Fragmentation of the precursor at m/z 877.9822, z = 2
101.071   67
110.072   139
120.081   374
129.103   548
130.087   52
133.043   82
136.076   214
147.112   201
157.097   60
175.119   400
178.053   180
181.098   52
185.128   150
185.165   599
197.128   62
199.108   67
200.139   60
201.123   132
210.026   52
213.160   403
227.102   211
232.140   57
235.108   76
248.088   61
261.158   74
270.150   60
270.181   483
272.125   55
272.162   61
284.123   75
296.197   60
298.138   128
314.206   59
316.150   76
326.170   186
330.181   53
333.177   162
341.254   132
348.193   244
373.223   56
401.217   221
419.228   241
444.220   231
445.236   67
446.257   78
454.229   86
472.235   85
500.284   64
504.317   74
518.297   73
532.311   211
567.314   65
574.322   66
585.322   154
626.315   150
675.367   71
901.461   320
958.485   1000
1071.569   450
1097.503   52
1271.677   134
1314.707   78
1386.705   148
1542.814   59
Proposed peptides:
- LVGVDSLIGPETQIGEK (99%)
Modified residues: none | Matched intensity: 55% | Bond coverage: 12 of 16
Annotated peaks: 147.112 y1; 333.177 y3; 446.257 y4; 574.322 y5; 675.367 y6; 901.461 y8; 958.485 y9; 1071.569 y10; 1271.677 y12; 1386.705 y13; 1542.814 y15; 213.160 b2; 270.181 b3; 129.103 y1-18; 130.087 y1-17; 316.150 y3-17; 185.165 a2; 157.097 int(VG); 199.108 int(PE-28); 201.123 int(SL); 227.102 int(PE); 272.125 int(GVD); 284.123 int(GPE); 296.197 int(SLI-18); 314.206 int(SLI); 626.315 int(PETQIG); 101.071 Q immonium

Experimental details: The sample was taken from Homo sapiens. Recorded for this sample: material: colon tissue; method: LC-MS/MS, Q Exactive HF. Fragmentation was done with HCD.